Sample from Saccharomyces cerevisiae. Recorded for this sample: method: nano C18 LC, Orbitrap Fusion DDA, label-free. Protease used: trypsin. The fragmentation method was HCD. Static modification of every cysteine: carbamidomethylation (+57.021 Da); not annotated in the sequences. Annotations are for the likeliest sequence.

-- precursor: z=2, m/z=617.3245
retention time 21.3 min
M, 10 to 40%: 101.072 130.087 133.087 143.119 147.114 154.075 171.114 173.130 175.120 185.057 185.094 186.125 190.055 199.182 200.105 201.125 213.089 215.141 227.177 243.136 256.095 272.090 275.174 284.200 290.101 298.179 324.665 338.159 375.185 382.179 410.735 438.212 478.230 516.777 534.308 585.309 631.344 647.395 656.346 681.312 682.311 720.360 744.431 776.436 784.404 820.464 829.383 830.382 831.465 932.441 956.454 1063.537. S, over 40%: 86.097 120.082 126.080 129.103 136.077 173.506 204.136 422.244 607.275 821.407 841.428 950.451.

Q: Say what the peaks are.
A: 175.12 y1 +R, 478.23 y4 +SSE, 607.28 y5 +E, 720.36 y6 +I, 821.41 y7 +T, 950.45 y8 +E, 1063.54 y9 +L, 171.11 b2 +GL, 284.20 b3 +L, 932.44 y8-H2O, 143.12 a2, 86.10 immonium L/I

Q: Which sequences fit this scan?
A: GLLETIESSER
Probability correct: 99%
Alternative assignments: none close

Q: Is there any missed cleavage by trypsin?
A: It has none.